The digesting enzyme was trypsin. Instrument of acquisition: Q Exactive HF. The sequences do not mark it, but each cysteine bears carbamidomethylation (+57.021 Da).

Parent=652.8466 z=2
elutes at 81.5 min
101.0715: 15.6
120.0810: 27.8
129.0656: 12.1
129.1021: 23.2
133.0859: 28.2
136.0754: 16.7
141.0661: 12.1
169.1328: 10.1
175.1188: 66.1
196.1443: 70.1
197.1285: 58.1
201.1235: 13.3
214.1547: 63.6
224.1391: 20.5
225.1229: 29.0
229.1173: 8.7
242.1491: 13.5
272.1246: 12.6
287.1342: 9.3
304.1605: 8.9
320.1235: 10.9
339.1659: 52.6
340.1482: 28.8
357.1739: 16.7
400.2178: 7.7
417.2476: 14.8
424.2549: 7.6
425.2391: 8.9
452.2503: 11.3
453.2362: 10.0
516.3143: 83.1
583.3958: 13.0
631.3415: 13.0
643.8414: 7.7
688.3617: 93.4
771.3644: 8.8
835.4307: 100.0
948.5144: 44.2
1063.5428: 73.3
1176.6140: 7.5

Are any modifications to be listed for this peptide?
None to report.

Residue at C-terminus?
R (arginine).

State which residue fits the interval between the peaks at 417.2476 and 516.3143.
The two peaks differ by 99.0667; this matches valine (V), residue mass 99.0684.

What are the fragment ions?
175.1188: y(1), 304.1605: y(2), 417.2476: y(3), 516.3143: y(4), 631.3415: y(5), 688.3617: y(6), 835.4307: y(7), 948.5144: y(8), 1063.5428: y(9), 1176.6140: y(10), 242.1491: b(2), 357.1739: b(3), 287.1342: y(2)-17, 400.2178: y(3)-17, 224.1391: b(2)-18, 225.1229: b(2)-17, 339.1659: b(3)-18, 340.1482: b(3)-17, 452.2503: b(4)-18, 453.2362: b(4)-17, 771.3644: b(7)-18, 101.0715: a(1), 214.1547: a(2), 643.8414: prec-18^2, 201.1235: internal LD-28, 229.1173: internal LD, 272.1246: internal GDV, 320.1235: internal FGD, 120.0810: immonium F

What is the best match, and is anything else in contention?
  QLDLFGDVLER 99%

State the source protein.
C-terminal processing peptidase-3. Serine peptidase. MEROPS family S41A (SAMN04488557_3628, A0A1I7NU60, Hyphomicrobium facile), residues 43 to 53; it is shared, with other genes numbering 1.

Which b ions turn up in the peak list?
b2 and b3.

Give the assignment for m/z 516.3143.
m/z 516.3143 is assigned as y(4), that is, the last 4 residues (VLER), charge 1+.

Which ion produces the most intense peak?
The ion observed at m/z 835.4307 is y(7). It represents the last 7 residues (FGDVLER), charge 1+.